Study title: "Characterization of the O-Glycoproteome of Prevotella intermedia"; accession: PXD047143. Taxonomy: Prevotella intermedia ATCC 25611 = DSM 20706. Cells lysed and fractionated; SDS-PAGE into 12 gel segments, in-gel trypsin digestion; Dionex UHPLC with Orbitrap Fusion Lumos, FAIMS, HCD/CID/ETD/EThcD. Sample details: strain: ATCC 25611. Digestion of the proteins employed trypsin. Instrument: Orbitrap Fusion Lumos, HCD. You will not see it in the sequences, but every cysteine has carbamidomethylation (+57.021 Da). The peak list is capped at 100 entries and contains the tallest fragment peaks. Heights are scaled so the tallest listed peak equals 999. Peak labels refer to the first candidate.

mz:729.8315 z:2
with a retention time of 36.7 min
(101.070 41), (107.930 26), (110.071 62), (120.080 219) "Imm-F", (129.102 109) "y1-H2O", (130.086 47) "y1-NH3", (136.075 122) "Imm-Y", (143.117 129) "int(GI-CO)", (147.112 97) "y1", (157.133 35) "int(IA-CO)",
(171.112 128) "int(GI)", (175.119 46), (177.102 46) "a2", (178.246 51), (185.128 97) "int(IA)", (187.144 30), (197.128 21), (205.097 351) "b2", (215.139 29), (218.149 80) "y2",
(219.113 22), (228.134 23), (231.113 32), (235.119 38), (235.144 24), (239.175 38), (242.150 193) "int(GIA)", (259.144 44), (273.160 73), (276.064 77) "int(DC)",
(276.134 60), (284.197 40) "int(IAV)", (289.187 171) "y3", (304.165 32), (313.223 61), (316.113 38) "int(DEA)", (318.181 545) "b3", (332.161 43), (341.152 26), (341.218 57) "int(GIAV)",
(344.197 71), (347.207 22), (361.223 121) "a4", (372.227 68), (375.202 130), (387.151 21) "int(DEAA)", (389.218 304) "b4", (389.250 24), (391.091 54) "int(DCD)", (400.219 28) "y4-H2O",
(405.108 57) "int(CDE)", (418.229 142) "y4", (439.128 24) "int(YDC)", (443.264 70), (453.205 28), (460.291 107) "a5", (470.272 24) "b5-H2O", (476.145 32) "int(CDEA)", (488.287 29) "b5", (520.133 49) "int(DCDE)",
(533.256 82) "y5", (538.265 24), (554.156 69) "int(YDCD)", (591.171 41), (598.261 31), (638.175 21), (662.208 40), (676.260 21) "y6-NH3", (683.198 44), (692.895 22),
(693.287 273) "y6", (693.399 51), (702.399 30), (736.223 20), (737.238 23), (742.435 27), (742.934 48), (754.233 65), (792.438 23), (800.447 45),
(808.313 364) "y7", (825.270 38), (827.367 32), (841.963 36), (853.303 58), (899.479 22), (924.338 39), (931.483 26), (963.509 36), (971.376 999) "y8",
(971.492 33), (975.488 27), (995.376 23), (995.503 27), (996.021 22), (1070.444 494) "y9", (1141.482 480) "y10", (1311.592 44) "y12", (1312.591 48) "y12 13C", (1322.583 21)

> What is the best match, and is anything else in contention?
FGIAVYDCDEAAK
How sure: very high

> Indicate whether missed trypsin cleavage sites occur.
Missed sites: 0.

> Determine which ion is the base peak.
For m/z 971.376, the assignment is y8: the last 8 residues (YDCDEAAK), charge 1+.